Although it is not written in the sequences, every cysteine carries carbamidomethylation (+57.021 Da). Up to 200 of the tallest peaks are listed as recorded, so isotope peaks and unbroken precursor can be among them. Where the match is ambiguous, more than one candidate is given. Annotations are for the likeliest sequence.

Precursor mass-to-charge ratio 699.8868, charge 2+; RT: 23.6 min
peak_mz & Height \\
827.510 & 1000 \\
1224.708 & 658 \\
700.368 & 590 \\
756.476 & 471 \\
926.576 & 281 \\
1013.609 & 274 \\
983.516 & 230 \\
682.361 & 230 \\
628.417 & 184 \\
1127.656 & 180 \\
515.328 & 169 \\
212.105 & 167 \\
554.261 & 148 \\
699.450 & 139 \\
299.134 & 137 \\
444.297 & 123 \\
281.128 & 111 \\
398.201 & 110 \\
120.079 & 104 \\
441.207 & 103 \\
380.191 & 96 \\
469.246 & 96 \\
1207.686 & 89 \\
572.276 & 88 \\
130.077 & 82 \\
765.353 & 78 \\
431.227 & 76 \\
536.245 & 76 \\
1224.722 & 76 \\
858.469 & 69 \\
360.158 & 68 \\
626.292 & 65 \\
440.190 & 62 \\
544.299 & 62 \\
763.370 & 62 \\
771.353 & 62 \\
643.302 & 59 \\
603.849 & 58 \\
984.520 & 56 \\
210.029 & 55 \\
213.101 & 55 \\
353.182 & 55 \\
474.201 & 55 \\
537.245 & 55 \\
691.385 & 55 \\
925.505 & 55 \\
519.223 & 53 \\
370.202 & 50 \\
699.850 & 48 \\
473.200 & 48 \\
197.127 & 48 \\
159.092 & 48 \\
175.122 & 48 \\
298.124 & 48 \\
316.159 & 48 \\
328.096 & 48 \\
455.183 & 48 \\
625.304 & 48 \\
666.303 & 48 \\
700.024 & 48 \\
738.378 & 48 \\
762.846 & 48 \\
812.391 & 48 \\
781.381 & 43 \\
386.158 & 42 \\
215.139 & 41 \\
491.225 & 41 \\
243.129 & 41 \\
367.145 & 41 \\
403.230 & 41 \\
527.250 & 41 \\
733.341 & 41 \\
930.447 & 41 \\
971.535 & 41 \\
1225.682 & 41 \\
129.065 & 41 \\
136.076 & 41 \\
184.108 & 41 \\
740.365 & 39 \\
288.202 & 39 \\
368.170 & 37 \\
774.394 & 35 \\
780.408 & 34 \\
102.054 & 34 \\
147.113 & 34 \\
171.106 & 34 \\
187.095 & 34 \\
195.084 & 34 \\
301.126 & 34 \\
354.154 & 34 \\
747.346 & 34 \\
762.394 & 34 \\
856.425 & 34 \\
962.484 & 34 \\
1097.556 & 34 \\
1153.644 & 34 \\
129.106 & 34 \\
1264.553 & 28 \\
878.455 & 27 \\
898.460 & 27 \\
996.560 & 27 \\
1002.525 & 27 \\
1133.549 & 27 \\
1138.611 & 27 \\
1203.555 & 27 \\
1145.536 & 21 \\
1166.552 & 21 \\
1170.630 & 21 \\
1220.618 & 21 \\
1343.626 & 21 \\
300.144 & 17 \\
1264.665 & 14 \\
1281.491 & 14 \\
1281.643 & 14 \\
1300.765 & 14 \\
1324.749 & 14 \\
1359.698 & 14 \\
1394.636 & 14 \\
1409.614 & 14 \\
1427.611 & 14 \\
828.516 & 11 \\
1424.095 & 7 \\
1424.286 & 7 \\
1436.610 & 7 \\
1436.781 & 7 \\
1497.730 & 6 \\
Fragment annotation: y1 +R = 175.122; y2 +L = 288.202; y4 +GV = 444.297; y5 +A = 515.328; y6 +I = 628.417; y8 +GA = 756.476; y9 +A = 827.510; y10 +V = 926.576; y11 +S = 1013.609; y12 +N = 1127.656; y13 +P = 1224.708; b5 = 473.200; b6 +V = 572.276; b7 +A = 643.302; b9 +GA = 771.353; y13-NH3 = 1207.686; y13-H2O^2 = 603.849; b5-H2O = 455.183; b6-H2O = 554.261; b7-H2O = 625.304; precursor-NH3^2 = 691.385; internal AG = 129.065; internal PN-CO = 184.108; internal PN = 212.105; internal SPN = 299.134; internal PNSV = 398.201; y9 M+1 = 828.516
Best hit: SSPNSVAGAIAGVLR
Certainty: 0.99
Modifications: none
Chemical formula: C59H103N19O20
Calculated monoisotopic mass: 1397.7627 Da
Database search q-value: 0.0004
Neutral mass: 1397.759 Da

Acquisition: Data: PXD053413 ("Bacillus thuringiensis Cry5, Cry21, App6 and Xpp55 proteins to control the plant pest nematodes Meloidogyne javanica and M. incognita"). This one is from Bacillus thuringiensis. Proteins were cut into peptides with trypsin. Run on TripleTOF 6600.